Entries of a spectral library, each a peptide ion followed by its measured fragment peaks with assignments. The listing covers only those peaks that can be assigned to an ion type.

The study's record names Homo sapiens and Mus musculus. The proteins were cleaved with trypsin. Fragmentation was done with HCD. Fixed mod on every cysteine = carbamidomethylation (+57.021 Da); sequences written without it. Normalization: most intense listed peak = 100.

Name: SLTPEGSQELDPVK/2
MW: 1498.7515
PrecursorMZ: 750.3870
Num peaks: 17
101.071 9 imm(Q)
129.103 24 y1-H2O
130.086 13 y1-NH3
147.113 39 y1
173.129 85 a2
201.124 100 b2
202.125 9 b2 13C
302.170 26 b3
343.234 60 y3
458.259 9 y4
599.802 69 y11^2+
641.312 11 y12-H2O^2+
650.327 23 y12^2+
972.492 41 y9
1101.551 18 y10
1198.592 60 y11
1299.636 15 y12
Estimated probability: 0.99

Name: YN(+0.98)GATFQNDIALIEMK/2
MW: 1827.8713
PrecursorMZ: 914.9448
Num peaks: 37
101.072 17 imm(Q)
102.055 12 imm(E)
104.054 14 imm(M)
120.081 50 imm(F)
129.103 50 y1-H2O
130.087 25 y1-NH3
136.076 100 imm(Y)
147.113 51 y1
173.056 9 internal-N(+0.98)G
173.093 11 internal-AT
201.124 14 internal-DI-CO
212.103 9 internal-GAT-H2O
215.139 15 internal-IE-CO
229.117 11 internal-DI
230.114 10 internal-GAT
243.135 13 internal-IE
244.094 31 internal-N(+0.98)GA
249.123 11 internal-TF
278.153 48 y2
279.097 11 b2
336.119 15 b3
343.160 9 internal-NDI
345.141 14 internal-N(+0.98)GAT
389.187 38 y3-H2O
407.198 34 y3
490.194 13 b5-H2O
520.283 33 y4
633.372 22 y5
704.408 27 y6
817.496 9 y7
906.431 14 precursor-NH3^2+
932.502 12 y8
1046.561 30 y9
1157.573 10 y10-NH3
1174.599 18 y10
1321.664 13 y11
1422.718 13 b13
Estimated probability: 0.98